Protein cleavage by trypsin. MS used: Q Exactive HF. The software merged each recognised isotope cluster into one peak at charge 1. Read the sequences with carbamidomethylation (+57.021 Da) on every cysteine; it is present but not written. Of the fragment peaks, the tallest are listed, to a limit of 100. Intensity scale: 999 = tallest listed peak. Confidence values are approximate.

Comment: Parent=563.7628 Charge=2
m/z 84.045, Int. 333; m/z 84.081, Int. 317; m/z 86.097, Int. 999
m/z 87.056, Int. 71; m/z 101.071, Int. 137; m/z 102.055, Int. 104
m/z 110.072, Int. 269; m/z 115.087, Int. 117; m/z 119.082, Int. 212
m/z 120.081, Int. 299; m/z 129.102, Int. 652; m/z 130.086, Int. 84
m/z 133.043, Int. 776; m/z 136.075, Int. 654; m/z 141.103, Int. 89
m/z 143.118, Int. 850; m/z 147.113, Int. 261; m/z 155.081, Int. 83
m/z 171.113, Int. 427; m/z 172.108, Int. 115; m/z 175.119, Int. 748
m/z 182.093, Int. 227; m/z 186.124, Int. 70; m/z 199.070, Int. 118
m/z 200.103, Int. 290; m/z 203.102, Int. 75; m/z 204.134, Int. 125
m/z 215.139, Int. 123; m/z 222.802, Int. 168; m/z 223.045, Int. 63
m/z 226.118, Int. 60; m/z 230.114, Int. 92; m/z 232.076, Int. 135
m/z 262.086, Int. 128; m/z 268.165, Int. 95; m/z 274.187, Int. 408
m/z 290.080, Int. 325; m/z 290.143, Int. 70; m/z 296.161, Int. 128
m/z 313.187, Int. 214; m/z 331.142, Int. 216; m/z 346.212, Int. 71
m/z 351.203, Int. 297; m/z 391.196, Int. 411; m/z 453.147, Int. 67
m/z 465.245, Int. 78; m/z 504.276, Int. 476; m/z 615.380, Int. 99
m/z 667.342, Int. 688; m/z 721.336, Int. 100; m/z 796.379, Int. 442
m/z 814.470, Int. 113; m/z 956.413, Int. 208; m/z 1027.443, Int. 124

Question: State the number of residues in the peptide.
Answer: 9 amino acid residues.

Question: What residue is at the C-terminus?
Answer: Residue: arginine (R).

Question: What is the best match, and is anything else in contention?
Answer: VACEYLTDR
P(correct): 99%

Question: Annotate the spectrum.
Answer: immonium L/I (86.097); a2 (143.118); immonium C(cam) (133.043); y1 (175.119); y5 (667.342); immonium Y (136.075); y4 (504.276); y6 (796.379); b2 (171.113); y3 (391.196); immonium E-H2O (84.045); int CE (290.080); b3 (331.142); y7 (956.413); int AC (232.076); int CE-CO (262.086); y8 (1027.443); int LT (215.139); immonium E (102.055); y2 (290.143)

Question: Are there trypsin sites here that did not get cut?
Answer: Missed cleavages: none.

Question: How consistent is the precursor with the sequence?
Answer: The calculated value is m/z 563.7635, and the resulting error is -1.3 ppm.

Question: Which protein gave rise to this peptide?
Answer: Clustered mitochondria protein homolog (CLU1, A0A444RVN0), residues 699 to 707.